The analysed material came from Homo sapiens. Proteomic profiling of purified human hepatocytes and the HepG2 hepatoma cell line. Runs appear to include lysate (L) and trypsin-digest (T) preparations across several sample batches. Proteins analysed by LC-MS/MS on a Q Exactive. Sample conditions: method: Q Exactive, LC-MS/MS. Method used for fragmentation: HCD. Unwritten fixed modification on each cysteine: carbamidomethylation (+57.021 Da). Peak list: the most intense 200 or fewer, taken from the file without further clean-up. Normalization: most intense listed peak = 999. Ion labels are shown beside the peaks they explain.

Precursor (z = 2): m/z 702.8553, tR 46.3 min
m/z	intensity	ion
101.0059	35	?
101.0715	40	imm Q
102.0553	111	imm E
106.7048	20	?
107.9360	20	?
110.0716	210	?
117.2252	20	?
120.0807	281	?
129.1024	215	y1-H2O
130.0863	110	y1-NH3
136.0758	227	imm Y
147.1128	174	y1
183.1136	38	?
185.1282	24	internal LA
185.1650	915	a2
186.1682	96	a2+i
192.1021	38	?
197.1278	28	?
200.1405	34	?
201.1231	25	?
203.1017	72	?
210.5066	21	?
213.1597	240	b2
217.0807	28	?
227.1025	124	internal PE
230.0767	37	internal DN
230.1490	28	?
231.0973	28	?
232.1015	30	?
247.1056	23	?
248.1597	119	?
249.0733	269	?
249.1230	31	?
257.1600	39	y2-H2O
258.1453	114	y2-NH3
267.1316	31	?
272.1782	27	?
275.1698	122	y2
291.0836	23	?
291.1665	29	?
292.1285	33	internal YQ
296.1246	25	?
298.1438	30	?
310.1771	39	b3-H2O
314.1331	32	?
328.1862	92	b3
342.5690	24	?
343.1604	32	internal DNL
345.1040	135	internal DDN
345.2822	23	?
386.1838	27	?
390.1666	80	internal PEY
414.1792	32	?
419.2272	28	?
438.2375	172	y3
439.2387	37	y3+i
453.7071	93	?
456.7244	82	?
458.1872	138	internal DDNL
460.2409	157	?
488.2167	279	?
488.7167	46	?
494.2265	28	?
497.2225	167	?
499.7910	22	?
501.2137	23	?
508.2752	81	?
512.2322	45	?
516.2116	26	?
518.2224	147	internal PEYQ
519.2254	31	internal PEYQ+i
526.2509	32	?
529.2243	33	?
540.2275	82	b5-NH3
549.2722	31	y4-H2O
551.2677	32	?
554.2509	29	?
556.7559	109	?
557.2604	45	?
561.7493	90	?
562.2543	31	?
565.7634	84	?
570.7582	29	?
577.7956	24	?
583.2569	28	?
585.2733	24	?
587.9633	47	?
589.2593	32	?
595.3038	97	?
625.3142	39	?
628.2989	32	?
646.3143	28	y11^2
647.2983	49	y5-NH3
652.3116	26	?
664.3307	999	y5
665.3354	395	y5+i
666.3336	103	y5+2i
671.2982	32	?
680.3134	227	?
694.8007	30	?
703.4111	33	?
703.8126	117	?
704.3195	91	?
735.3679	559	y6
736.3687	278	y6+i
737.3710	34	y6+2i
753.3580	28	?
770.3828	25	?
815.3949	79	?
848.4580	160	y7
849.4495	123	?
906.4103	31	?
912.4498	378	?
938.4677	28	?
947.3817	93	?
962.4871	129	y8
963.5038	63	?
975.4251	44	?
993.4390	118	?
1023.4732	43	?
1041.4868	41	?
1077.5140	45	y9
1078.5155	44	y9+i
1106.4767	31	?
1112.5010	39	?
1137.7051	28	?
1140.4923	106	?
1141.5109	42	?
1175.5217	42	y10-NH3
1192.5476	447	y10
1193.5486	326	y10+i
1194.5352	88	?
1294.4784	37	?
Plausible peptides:
1. LVDDNLAPEYQK, high
Modifications: none
Calculated monoisotopic mass: 1403.6933 Da
Precursor error: +2.0 ppm
Intensity explained: 56%
Protein match: Ras GTPase-activating-like protein IQGAP2 (IQGAP2, Q13576)
Position in protein: 246-257
Organism: Homo sapiens
Observed mass: 1403.696 Da